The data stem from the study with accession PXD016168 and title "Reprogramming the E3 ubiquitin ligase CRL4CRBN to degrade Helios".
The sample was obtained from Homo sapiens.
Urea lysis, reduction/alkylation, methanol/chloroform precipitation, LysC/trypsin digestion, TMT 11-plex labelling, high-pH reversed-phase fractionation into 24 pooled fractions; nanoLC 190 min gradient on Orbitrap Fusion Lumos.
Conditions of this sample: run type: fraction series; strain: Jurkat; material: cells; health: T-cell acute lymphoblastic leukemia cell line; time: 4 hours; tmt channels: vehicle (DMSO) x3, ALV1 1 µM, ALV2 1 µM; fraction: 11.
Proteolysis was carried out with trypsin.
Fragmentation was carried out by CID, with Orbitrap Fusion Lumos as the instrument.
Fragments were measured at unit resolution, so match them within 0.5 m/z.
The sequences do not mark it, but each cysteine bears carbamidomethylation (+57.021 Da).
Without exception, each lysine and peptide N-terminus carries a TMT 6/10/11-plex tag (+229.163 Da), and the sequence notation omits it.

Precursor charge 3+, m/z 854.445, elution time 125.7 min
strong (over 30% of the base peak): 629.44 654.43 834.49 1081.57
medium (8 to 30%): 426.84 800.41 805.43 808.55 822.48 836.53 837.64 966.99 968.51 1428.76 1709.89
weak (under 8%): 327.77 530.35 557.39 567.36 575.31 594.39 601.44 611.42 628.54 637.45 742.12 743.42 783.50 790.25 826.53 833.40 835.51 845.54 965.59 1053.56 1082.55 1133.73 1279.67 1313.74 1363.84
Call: DNAVPGAPSFQDPAIPTPPPSTR
Match confidence: 90%
Other candidates: -
Share of listed intensity explained: 64%; Bonds covered: 10 of 22; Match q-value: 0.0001; Protein match: Homeobox and leucine zipper protein Homez (HOMEZ, Q8IX15); Position in protein: 421-443
Marked peaks:
- 629.44: b4
- 654.43: y6
- 834.49: y8-H2O
- 966.99: y19++
- 1709.89: b15
- 426.84: y8++
- 1428.76: b12
- 836.53: b7-H2O
- 805.43: y15++
- 637.45: y6-NH3
- 826.53: a7
- 1133.73: y11
- 783.50: b6
- 327.77: y6++
- 1313.74: b11
- 611.42: b4-H2O
- 530.35: b3
- 557.39: y5
- 845.54: y16-H2O++
- 965.59: y9
- 567.36: y11++
- 601.44: a4